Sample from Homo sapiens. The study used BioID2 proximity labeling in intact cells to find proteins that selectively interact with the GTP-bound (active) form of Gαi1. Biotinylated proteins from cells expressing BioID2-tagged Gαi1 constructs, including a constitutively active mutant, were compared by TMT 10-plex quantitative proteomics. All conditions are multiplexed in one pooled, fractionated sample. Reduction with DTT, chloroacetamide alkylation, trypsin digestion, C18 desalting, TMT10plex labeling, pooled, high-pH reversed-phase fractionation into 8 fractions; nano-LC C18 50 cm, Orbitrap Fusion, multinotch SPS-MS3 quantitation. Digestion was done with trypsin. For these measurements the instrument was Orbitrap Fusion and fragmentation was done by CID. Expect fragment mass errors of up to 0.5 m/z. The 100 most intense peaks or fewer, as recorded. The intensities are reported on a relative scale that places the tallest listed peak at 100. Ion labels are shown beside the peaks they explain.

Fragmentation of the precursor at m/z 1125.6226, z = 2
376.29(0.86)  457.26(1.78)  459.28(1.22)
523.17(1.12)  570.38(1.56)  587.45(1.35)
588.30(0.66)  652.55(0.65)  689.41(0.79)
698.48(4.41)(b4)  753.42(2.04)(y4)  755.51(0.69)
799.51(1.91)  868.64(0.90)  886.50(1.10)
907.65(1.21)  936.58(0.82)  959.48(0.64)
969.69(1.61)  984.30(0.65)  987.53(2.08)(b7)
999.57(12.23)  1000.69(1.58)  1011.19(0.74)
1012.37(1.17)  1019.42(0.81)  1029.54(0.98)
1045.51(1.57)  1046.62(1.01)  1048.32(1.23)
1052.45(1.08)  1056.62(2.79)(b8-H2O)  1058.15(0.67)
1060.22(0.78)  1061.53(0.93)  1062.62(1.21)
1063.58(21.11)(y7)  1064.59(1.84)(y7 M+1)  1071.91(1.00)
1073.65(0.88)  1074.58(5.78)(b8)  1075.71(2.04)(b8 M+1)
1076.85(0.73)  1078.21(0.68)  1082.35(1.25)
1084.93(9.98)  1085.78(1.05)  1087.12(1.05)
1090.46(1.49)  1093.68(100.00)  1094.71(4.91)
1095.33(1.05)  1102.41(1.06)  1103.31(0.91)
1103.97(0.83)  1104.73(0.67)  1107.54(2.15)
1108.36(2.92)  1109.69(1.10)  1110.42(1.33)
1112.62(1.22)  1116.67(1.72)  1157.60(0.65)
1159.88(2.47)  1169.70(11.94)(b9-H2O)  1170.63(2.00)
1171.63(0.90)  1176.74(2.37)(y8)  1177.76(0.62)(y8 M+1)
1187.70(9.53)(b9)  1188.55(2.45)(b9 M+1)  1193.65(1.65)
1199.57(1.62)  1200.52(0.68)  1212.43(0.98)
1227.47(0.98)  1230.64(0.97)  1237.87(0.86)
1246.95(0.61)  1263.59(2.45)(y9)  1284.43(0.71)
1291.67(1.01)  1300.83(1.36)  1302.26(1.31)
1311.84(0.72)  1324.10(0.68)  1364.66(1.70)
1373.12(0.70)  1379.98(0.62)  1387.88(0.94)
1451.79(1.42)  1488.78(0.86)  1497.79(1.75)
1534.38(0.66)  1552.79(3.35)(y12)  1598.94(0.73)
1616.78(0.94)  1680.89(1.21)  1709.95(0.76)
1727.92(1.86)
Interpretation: (+229.16)-LNLQTSTSIPNVTEM(+15.99)K(+229.16)
P(correct): 99%
Close rivals: -
Formula: C91[13C]8H170N22[15N]2O32S | Calculated monoisotopic mass: 2249.2343 Da | Error: -1.6 ppm | Matched intensity: 26% | Cleavages seen: 5 of 15 | Species: Homo sapiens | Neutral mass: 2249.231 Da | Residues whose order the peaks leave open: L1-Q4, T5-T7, P10-V12, T13-K16